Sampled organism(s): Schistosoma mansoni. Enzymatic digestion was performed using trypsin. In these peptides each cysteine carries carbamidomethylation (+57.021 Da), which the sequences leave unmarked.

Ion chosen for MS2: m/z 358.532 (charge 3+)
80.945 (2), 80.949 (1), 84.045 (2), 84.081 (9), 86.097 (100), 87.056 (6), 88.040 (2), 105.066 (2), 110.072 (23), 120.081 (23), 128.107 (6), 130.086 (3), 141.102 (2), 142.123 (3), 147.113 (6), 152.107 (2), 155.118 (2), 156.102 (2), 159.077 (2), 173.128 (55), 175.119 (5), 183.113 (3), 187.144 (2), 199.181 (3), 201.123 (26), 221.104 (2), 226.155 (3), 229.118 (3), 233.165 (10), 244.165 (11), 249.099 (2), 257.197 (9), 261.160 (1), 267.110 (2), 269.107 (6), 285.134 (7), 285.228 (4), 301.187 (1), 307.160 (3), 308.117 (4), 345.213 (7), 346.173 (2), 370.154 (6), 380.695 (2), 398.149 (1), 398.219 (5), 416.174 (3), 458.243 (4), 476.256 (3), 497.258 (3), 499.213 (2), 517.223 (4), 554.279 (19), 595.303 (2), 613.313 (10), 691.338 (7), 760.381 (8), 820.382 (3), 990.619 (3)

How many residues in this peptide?
Length: 9 residues.

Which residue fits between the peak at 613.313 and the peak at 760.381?
Here the gap is 147.068, a match for phenylalanine (F) with its residue mass of 147.068.

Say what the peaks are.
y_1 (147.113); y_2 (244.165); y_3 (345.213); y_4 (476.256); y_5 (613.313); y_5^2 (307.160); y_6 (760.381); y_6^2 (380.695); b_2 (201.123); y_1-NH3 (130.086); y_2-H2O (226.155); y_4-H2O (458.243); y_5-H2O (595.303); b_2-H2O (183.113); a_2 (173.128); int IF-CO (233.165); int IF (261.160); int HM (269.107); int FH (285.134); int HMT (370.154); int IFH (398.219); int FHM (416.174); int FHMT (517.223); immonium K-NH3 (84.081); immonium L/I (86.097); immonium H (110.072); immonium F (120.081)

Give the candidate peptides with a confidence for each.
1. SIIFHMTPK (0.99)
Another precursor seems to contribute: DLLTGLEHGGGAHR, charge 4, m/z 358.94; its peaks: y_1 (175.119); b_2 (229.118); y_5 (497.258); y_6 (554.279); y_7 (691.338); y_8 (820.382)